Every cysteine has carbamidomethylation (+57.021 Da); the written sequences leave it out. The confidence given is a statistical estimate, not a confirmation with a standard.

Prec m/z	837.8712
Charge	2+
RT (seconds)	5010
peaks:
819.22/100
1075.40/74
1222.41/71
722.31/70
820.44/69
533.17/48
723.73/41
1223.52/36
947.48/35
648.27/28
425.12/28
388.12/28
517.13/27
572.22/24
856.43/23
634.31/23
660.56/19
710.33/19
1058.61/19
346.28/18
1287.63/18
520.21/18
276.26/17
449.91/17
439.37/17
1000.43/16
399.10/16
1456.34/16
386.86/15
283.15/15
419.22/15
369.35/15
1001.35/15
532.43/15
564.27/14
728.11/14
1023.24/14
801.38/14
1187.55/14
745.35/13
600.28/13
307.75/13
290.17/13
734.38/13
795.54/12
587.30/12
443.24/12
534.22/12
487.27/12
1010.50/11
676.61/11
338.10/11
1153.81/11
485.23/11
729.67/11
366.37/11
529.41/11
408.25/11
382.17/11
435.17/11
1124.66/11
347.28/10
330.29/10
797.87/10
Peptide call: FAAYFQQGNMESN(-17.03)GK
Confidence: likely
Measured neutral mass: 1673.728 Da
Annotation:
819.22: y8
1075.40: y10
1222.41: y11
1223.52: y11+i
947.48: y9
648.27: y6
425.12: a4
388.12: y4
517.13: y5
572.22: a5
856.43: b7
710.33: b6-H2O
1287.63: b11
1456.34: y13
283.15: y3-H2O
728.11: b6
801.38: y8-H2O
600.28: b5
290.17: b3
435.17: b4-H2O

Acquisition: Organism(s): Escherichia coli. Conditions of this sample: material: cells. The proteins were cleaved with trypsin. Fragmentation was carried out by CID, with LTQ Orbitrap Elite as the instrument. Fragments were measured at unit resolution, so match them within 0.5 m/z.